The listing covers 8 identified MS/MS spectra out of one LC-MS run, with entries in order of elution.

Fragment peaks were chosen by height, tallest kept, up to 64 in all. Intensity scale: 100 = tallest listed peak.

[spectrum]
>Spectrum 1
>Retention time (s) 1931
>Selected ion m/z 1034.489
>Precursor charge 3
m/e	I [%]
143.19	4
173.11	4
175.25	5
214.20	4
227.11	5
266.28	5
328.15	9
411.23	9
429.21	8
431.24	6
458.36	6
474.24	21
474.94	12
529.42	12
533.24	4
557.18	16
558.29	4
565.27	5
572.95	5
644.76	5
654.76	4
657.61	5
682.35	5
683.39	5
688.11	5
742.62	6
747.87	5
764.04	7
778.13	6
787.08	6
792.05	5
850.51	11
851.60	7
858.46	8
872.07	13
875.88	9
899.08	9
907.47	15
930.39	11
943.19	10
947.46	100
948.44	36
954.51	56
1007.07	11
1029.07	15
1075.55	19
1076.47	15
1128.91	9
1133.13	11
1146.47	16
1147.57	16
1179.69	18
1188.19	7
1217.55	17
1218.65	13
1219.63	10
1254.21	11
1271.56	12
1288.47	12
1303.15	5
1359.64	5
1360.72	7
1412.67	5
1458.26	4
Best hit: GMPETTQPDKQCGQVAAAAAAQPPASHGPER (prob. 90%)
From protein: BAG family molecular chaperone regulator 3 (BAG3, O95817)
Measured neutral mass: 3100.445 Da
Fragment annotation:
175.25: y1
458.36: y4
474.24: y9++
644.76: y13++
682.35: y6
850.51: y8
851.60: y8 M+1
872.07: b17++
907.47: b18++
930.39: y9-NH3
943.19: b19++
947.46: y9
948.44: y9 M+1
1075.55: y10
1076.47: y10 M+1
1146.47: y11
1217.55: y12
1218.65: y12 M+1
1254.21: b26++
1271.56: y13-NH3
1288.47: y13
1359.64: y14
1412.67: y15-H2O

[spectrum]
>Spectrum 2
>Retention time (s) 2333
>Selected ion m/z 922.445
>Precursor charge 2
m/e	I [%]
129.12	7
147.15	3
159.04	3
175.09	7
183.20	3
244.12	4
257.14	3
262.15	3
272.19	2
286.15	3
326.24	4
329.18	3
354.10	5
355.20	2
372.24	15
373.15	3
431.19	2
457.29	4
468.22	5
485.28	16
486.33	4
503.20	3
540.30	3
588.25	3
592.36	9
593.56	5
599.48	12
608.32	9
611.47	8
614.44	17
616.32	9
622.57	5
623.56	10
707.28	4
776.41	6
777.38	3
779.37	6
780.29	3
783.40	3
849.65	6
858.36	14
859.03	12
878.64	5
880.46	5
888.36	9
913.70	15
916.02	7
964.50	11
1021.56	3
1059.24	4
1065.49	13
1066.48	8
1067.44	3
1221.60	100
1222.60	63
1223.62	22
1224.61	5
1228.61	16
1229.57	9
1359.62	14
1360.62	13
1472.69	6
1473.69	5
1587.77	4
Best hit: KGADIMYTGTVDCWRK (prob. 90%)
Measured neutral mass: 1842.875 Da
Fragment annotation:
129.12: y1-H2O
147.15: y1
159.04: Imm-W
257.14: b3
286.15: y2-NH3
354.10: b4-H2O
372.24: b4
373.15: b4 M+1
457.29: a5
468.22: b5-NH3
485.28: b5
486.33: b5 M+1
588.25: a6
592.36: y4
616.32: b6
707.28: y5
779.37: b7
780.29: b7 M+1
858.36: y15++
880.46: b8
913.70: prec-H2O++
964.50: y8
1021.56: b10-NH3
1065.49: y9
1066.48: y9 M+1
1228.61: y10
1229.57: y10 M+1
1359.62: y11
1360.62: y11 M+1
1472.69: y12
1473.69: y12 M+1
1587.77: y13

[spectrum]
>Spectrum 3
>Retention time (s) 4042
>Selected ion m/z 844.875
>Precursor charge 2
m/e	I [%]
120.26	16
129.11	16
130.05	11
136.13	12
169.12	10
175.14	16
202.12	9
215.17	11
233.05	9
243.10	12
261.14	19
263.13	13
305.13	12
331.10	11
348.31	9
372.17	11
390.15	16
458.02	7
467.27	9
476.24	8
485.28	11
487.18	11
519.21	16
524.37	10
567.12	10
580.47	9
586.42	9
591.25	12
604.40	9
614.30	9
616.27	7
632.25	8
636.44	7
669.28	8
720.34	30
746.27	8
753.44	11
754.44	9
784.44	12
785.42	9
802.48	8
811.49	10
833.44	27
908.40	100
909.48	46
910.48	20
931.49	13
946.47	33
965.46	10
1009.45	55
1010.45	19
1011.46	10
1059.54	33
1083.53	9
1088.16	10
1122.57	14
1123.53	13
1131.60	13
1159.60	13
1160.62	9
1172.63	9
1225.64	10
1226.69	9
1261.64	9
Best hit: FDSNCITPGTEFMAR (prob. 90%)
From protein: 5'-3' exoribonuclease 1 (XRN1, Q8IZH2)
Measured neutral mass: 1687.735 Da
Fragment annotation:
175.14: y1
263.13: b2
524.37: y4
567.12: b5
636.44: y5-NH3
811.49: y7
908.40: y8
909.48: y8 M+1
1009.45: y9
1010.45: y9 M+1
1122.57: y10
1123.53: y10 M+1
1225.64: y11
1226.69: y11 M+1

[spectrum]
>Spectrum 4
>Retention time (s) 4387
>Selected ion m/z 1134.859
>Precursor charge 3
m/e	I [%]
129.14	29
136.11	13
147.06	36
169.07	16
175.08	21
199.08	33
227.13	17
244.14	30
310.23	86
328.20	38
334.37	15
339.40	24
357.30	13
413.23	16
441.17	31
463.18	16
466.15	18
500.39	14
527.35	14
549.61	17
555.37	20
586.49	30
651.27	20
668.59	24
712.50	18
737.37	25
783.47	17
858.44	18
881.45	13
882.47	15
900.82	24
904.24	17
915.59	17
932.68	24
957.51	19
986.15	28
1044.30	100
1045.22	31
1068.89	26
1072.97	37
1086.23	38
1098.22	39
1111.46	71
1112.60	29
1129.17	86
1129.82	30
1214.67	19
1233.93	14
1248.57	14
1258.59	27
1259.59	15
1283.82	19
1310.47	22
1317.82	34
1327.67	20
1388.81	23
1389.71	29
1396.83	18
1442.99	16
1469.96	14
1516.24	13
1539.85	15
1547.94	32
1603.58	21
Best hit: TPELNLDQFHDKTPYTIMFGPDKCGEDYK (prob. 90%)
From protein: Calnexin (CANX, P27824)
Measured neutral mass: 3401.555 Da
Fragment annotation:
129.14: y1-H2O
136.11: Imm-Y
147.06: y1
199.08: b2
310.23: y2
328.20: b3
413.23: a4
441.17: b4
527.35: a5
555.37: b5
651.27: b6-NH3
783.47: b7
900.82: b15++
932.68: y16++
957.51: y8
1068.89: y27+++
1072.97: b18++
1086.23: b28+++
1111.46: y10
1112.60: y10 M+1
1129.17: prec-H2O+++
1214.67: b21-H2O++
1258.59: y11
1259.59: y11 M+1
1310.47: y22++ or b11
1389.71: y12
1396.83: b24++
1539.85: b13

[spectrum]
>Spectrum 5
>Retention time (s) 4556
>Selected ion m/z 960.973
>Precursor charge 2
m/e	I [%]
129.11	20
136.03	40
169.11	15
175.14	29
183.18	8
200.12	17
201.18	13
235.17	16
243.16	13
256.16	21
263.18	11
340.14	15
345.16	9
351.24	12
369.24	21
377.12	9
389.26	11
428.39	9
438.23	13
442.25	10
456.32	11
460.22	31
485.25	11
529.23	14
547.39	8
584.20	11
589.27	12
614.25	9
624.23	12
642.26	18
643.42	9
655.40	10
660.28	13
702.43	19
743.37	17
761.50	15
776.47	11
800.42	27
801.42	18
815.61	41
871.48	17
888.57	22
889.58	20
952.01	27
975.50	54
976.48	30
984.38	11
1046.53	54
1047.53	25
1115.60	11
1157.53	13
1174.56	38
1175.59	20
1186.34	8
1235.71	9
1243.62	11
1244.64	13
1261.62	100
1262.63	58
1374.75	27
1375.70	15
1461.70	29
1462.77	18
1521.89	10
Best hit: TCSPASLSQASADLEATLR (prob. 90%)
From protein: E3 ubiquitin/ISG15 ligase TRIM25 (TRIM25, Q14258)
Measured neutral mass: 1919.931 Da
Fragment annotation:
175.14: y1
389.26: y3
442.25: y4-H2O or b5-H2O
460.22: b5 or y4
529.23: b6-H2O
589.27: y5
642.26: b7-H2O
643.42: b7-H2O M+1
660.28: b7
702.43: y6
800.42: y7-NH3
801.42: y7-NH3 M+1
815.61: y16++
871.48: y8-NH3
888.57: y8
952.01: prec-H2O++
975.50: y9
976.48: y9 M+1
1046.53: y10
1047.53: y10 M+1
1174.56: y11
1175.59: y11 M+1
1243.62: y12-H2O
1244.64: y12-NH3
1261.62: y12
1262.63: y12 M+1
1374.75: y13
1375.70: y13 M+1
1461.70: b15 or y14

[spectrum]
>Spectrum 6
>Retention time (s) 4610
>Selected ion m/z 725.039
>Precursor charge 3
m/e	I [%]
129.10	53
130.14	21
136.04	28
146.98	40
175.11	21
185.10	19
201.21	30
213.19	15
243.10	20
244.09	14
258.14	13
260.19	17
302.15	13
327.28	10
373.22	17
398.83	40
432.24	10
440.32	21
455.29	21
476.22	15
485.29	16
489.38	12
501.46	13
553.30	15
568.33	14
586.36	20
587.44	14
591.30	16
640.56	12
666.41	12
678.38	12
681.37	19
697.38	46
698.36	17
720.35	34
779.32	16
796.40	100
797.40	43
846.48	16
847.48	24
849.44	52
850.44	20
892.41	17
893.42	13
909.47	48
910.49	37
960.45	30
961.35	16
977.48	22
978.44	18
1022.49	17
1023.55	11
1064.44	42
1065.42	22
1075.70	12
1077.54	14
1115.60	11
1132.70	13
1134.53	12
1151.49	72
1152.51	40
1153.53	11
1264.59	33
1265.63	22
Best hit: DLKPENVLLSSQEEDCLIK (prob. 90%)
From protein: Serine/threonine-protein kinase Chk2 (CHEK2, O96017)
Measured neutral mass: 2172.095 Da
Fragment annotation:
129.10: y1-H2O
146.98: y1
260.19: y2
373.22: y3
398.83: b7++
455.29: b8++
476.22: y4
489.38: y8++
591.30: y5
697.38: b6
698.36: b6 M+1
720.35: y6
796.40: b7
797.40: b7 M+1
849.44: y7
850.44: y7 M+1
909.47: b8
960.45: y8-NH3
961.35: y8-NH3 M+1
977.48: y8
1022.49: b9
1023.55: b9 M+1
1064.44: y9
1065.42: y9 M+1
1134.53: y10-NH3
1151.49: y10
1152.51: y10 M+1
1264.59: y11
1265.63: y11 M+1

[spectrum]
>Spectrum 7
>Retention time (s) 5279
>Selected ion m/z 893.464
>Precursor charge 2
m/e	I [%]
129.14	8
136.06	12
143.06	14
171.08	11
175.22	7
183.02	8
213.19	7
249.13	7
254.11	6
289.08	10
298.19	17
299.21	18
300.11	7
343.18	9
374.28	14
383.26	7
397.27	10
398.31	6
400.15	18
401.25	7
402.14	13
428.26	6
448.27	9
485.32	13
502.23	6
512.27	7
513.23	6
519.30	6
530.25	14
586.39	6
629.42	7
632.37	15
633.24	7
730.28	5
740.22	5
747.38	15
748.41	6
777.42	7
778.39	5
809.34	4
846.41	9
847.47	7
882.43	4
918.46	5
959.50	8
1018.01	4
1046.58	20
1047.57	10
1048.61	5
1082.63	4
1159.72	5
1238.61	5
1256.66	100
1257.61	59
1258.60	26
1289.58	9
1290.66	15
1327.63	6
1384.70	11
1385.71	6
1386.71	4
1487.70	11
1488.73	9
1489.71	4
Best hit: GLQCGAPLSLVDLAGSER (prob. 90%)
From protein: Kinesin-like protein KIFC1 (KIFC1, Q9BW19)
Measured neutral mass: 1784.913 Da
Fragment annotation:
143.06: a2
171.08: b2
175.22: y1
299.21: b3
374.28: a4 or y3-NH3
402.14: b4
448.27: y4
512.27: b6-H2O
519.30: y5
530.25: b6
632.37: y6
633.24: y6 M+1
730.28: y7-NH3
740.22: b8
747.38: y7
748.41: y7 M+1
809.34: b9-H2O
846.41: y8
959.50: y9
1046.58: y10
1047.57: y10 M+1
1159.72: y11
1238.61: y12-H2O
1256.66: y12
1257.61: y12 M+1
1327.63: y13
1384.70: y14
1385.71: y14 M+1
1487.70: y15
1488.73: y15 M+1

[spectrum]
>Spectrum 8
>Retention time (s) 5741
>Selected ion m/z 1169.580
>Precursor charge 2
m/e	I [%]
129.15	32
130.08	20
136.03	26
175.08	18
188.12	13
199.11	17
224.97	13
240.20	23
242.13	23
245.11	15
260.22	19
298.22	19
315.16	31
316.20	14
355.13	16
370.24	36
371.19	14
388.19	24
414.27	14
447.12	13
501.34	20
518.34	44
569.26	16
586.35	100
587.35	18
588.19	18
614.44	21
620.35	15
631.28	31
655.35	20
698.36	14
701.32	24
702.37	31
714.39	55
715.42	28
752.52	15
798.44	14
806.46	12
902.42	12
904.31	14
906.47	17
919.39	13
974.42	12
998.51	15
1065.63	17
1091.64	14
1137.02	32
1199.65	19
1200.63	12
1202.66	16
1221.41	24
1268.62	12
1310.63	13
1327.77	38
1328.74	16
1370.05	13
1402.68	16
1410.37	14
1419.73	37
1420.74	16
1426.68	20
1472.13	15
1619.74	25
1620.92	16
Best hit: QGEYGLASICNGGGGASAMLIQKL (prob. 90%)
From protein: Acetyl-CoA acetyltransferase, mitochondrial (ACAT1, P24752)
Measured neutral mass: 2337.145 Da
Fragment annotation:
136.03: Imm-Y
260.22: y2
298.22: b3-NH3
315.16: b3
370.24: y3-H2O
388.19: y3
501.34: y4
518.34: b5-NH3
614.44: y5
620.35: a6
631.28: b6-NH3
701.32: b7-H2O
702.37: b7-NH3
798.44: y7-H2O
806.46: b8
902.42: b9-NH3
919.39: b9
1202.66: y13
1402.68: y15-NH3
1419.73: y15
1420.74: y15 M+1
1619.74: y17
1620.92: y17 M+1

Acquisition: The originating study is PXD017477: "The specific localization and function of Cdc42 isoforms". Sample from Homo sapiens. Experimental condition: strain: HEK; material: cell lysate; extract: GFP-Trap immunoprecipitation, on-bead trypsin/LysC digest; time: 2 days after transfection. The proteins underwent trypsin digestion. The fragmentation method was HCD, and the measurements were made on Orbitrap Fusion. Fragment masses are of low resolution, good to about 0.5 m/z.